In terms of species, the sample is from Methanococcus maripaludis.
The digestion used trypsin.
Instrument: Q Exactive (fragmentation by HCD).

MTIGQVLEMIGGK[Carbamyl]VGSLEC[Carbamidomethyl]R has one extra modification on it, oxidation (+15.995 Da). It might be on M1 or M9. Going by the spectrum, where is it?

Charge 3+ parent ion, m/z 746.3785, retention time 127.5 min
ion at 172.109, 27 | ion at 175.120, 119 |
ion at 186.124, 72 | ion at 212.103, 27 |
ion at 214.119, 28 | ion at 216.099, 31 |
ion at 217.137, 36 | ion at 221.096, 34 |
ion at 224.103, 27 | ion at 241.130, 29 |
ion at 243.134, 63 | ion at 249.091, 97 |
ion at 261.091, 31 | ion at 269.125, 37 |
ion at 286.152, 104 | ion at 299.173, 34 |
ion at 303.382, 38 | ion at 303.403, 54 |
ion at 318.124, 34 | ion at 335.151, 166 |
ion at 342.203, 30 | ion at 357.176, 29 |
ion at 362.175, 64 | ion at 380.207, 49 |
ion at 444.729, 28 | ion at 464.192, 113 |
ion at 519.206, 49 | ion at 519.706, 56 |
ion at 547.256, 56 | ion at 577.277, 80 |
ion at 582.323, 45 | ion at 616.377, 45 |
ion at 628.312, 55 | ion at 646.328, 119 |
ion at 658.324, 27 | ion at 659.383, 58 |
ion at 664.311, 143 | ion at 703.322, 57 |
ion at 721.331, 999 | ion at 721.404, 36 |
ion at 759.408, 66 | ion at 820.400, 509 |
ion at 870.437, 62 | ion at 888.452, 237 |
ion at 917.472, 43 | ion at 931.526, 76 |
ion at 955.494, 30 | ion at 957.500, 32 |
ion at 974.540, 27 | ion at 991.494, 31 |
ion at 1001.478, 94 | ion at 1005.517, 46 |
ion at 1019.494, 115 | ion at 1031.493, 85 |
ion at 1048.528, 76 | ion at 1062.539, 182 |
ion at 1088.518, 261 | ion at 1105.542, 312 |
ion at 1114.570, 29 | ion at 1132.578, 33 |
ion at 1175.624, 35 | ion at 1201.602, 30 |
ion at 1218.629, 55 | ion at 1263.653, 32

M1 is the site: M[Oxidation]TIGQVLEMIGGK[Carbamyl]VGSLEC[Carbamidomethyl]R. b2 at 249.091, b6 at 646.328 and b8 at 888.452 will fit M1 but will not fit M9.

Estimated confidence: strong
Assigned peaks: 175.120 (y1), 221.096 (a2), 243.134 (internal LE), 249.091 (b2), 261.091 (internal EM), 286.152 (internal GGK[Carbamyl]), 299.173 (internal IGQ), 318.124 (y2-NH3), 335.151 (y2), 342.203 (internal VLE), 362.175 (b3), 464.192 (y3), 547.256 (b5), 577.277 (y4), 582.323 (b6-CH4SO), 628.312 (b6-H2O), 646.328 (b6), 664.311 (y5), 703.322 (y6-H2O), 721.331 (y6), 759.408 (b7), 820.400 (y7), 870.437 (b8-H2O), 888.452 (b8), 955.494 (b9-CH4SO), 991.494 (y8), 1001.478 (b9-H2O), 1019.494 (b9), 1031.493 (y9-NH3), 1048.528 (y9), 1088.518 (y10-NH3), 1105.542 (y10), 1114.570 (b10-H2O), 1132.578 (b10), 1201.602 (y11-NH3), 1218.629 (y11)